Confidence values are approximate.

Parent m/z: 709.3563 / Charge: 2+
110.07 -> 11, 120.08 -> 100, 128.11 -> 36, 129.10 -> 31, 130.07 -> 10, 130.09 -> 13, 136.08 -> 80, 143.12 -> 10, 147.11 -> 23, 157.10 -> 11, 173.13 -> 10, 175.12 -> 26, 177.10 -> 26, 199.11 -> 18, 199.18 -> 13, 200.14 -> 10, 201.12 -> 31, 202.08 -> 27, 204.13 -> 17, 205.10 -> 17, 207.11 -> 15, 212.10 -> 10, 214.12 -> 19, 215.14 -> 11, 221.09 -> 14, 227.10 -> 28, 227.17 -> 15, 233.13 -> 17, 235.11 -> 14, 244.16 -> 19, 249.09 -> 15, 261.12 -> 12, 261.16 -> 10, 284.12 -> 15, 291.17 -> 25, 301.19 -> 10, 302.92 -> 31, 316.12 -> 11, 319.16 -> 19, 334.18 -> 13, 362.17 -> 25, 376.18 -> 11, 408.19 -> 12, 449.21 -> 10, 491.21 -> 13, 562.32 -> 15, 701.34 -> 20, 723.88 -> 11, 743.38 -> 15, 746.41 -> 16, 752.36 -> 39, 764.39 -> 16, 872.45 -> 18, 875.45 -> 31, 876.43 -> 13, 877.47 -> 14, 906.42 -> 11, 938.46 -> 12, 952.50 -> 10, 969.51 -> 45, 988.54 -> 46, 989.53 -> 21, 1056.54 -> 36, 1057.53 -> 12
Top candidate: [+27.9949]-GYISPYFINTSK
Probability correct: 0.80
Not ruled out: none
Peak identities: immonium F 120.08, y1-H2O 129.10, y1-NH3 130.09, immonium Y 136.08, y1 147.11, a2 221.09, b2 249.09, a3 334.18, b3 362.17, y5 562.32, y7 872.45, y8 969.51, y9 1056.54

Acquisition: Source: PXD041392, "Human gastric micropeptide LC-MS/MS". organism=Homo sapiens. The sample: extract: 3-10 kDa ultrafiltration fraction. Peptides were produced with trypsin as the protease. Measured on Orbitrap Fusion Lumos (HCD).